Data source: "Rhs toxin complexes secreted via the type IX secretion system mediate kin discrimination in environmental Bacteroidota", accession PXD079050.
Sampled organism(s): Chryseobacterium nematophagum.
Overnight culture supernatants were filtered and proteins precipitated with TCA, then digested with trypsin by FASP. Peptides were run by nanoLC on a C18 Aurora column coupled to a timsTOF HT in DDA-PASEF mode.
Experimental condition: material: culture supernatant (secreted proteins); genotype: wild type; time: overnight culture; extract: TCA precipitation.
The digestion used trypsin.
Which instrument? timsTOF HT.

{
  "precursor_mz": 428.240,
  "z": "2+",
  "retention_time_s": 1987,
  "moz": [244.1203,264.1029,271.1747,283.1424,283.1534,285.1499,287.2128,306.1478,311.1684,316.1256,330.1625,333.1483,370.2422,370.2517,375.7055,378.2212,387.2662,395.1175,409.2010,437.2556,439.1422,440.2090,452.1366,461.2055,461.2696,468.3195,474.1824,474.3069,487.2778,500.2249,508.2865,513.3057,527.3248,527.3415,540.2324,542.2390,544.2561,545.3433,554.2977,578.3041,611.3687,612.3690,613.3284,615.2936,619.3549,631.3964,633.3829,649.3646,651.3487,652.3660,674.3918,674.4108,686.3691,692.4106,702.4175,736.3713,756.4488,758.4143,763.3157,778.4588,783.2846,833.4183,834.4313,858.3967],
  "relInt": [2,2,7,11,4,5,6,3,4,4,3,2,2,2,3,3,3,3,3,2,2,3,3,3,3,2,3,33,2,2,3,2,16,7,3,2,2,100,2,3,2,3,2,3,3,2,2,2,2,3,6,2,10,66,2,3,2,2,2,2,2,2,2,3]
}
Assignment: YFASVIR (very high)
Mods: none | Formula: C41H62N10O10 | Calculated mass: 854.4650 Da | Share of listed intensity explained: 61% | Neutral mass: 854.465 Da | Stretches of unproven order: V5-R7
Fragment matches: y3 (387.2662), y4 (474.3069), y5 (545.3433), y6 (692.4106), y2-NH3 (271.1747), y3-NH3 (370.2422), y5-H2O (527.3248), y6-H2O (674.3918), a2 (283.1424)